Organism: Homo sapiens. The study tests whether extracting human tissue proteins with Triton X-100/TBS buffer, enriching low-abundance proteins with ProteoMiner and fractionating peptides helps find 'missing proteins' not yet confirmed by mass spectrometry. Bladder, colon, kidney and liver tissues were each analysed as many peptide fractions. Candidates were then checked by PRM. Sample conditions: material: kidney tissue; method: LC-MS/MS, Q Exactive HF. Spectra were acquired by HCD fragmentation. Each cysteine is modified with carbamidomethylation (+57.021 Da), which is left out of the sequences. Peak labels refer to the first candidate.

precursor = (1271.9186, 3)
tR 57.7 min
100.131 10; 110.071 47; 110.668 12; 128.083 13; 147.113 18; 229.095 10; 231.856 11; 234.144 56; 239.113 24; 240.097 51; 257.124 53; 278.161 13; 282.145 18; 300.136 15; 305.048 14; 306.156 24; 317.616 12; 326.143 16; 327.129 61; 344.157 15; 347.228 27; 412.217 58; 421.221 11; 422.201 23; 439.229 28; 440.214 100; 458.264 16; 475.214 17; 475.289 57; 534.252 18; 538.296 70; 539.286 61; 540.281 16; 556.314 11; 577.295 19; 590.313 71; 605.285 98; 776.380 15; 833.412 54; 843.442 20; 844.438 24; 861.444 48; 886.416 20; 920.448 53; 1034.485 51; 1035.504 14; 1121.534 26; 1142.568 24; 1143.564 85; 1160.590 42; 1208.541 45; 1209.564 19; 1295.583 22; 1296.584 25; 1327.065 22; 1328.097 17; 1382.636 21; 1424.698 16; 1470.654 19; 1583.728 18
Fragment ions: 147.113 -> y1+ +K, 234.144 -> y2+ +S, 347.228 -> y3+ +L, 475.289 -> y4+ +Q, 590.313 -> y5+ +D, 776.380 -> y6+ +W, 833.412 -> y7+ +G, 920.448 -> y8+ +S, 1034.485 -> y9+ +N, 1121.534 -> y10+ +S, 1208.541 -> y11+ +S, 1295.583 -> y12+ +S, 1382.636 -> y13+ +S, 1327.065 -> y26++, 458.264 -> b4+, 282.145 -> internal-PPS, 300.136 -> internal-PMA, 306.156 -> internal-PAH, 534.252 -> internal-PAHPM, 605.285 -> internal-PAHPMA, 110.071 -> imm. H, 1296.584 -> y12+ isotope
Peptide candidates:
  KQ(deam)SLVPAHPMAPPSPSTTSSNNNSSSSSNSGWDQLSK, 50%
  KQSLVPAHPMAPPSPSTTSSNN(deam)NSSSSSNSGWDQLSK, 15%
  KQSLVPAHPMAPPSPSTTSSN(deam)NNSSSSSNSGWDQLSK, 10%
  KQSLVPAHPMAPPSPSTTSSNNN(deam)SSSSSNSGWDQLSK, 10%
Organism: Homo sapiens; Neutral mass: 3812.734 Da